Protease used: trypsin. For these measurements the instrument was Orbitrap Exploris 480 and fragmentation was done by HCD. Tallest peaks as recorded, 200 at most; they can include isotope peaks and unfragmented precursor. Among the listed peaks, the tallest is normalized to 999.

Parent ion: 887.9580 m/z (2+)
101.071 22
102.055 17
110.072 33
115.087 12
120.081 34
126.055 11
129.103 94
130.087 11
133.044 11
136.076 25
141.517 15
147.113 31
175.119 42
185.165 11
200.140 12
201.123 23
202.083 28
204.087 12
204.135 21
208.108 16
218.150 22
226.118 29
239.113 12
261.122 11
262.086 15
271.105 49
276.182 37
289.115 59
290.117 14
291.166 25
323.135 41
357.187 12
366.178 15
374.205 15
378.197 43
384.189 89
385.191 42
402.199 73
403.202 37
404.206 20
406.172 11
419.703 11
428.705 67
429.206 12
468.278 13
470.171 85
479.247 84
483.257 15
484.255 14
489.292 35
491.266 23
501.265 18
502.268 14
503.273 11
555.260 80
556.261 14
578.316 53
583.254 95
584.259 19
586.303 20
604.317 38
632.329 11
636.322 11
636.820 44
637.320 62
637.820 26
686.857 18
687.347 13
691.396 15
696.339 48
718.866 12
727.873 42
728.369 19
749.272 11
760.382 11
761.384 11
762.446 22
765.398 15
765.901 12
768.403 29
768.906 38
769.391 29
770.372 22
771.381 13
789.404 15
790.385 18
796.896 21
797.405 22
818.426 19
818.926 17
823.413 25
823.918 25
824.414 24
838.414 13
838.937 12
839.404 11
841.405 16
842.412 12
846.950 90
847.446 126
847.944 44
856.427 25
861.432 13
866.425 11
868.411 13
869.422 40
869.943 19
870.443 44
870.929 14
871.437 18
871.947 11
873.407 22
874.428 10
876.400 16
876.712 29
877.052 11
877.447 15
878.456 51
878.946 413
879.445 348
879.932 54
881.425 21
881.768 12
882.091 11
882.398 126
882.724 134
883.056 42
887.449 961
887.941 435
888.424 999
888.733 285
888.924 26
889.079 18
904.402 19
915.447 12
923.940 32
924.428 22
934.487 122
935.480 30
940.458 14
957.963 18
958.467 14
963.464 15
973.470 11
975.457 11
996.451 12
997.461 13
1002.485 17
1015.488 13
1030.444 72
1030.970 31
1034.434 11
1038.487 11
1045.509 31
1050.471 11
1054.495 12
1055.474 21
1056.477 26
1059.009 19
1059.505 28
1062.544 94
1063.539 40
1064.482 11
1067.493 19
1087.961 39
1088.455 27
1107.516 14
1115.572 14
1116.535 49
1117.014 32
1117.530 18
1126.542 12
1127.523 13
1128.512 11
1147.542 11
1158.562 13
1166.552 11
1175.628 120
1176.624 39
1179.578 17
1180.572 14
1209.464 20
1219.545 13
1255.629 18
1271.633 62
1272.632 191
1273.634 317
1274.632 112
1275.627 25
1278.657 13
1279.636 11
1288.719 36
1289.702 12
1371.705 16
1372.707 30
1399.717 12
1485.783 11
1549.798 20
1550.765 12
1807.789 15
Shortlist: {"QPNM[Oxidation]ILQGDAIVTSSGK": 0.99}
Modified residues: oxidation on M4
Chemical formula: C74H127N21O27S
Error: +4.7 ppm
Bonds covered: 12 of 16
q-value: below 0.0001
Measured neutral mass: 1773.901 Da
Fragment annotation: 878.946 (p-H2O++), 879.445 (p-H2O++ isotope), 934.487 (y10), 1175.628 (y12), 583.254 (b5-NH3), 129.103 (y1-H2O), 1062.544 (y11), 470.171 (b4-NH3), 479.247 (y5), 578.316 (y6), 696.339 (b6-NH3), 378.197 (y4), 323.135 (b3-NH3), 1063.539 (y11 isotope), 1176.624 (y12 isotope), 1288.719 (y13), 1045.509 (y11-NH3), 147.113 (y1), 226.118 (b2), 291.166 (y3), 823.413 (b7-H2O), 824.414 (b7-H2O isotope), 101.071 (a1), 204.135 (y2), 881.425 (b8-NH3), 1549.798 (y15), 584.259 (b5-NH3 isotope), 1067.493 (b10-NH3), 1179.578 (b11-H2O), 208.108 (b2-H2O), 691.396 (y7), 1180.572 (b11-H2O isotope), 502.268 (int M[Oxidation]ILQ), 1278.657 (b12-H2O), 997.461 (b9-NH3 isotope), 996.451 (b9-NH3), 130.087 (y1-NH3), 1485.783 (y15-CH4SO), 1279.636 (b12-NH3)
Further peaks fit a co-eluting peptide: SNSLVPYELHEVADAK [z=2] - 202.083 (b2), 218.150 (y2), 289.115 (b3), 402.199 (b4), 501.265 (b5), 632.329 (y6), 761.384 (b7), 769.391 (y7), 1271.633 (y11)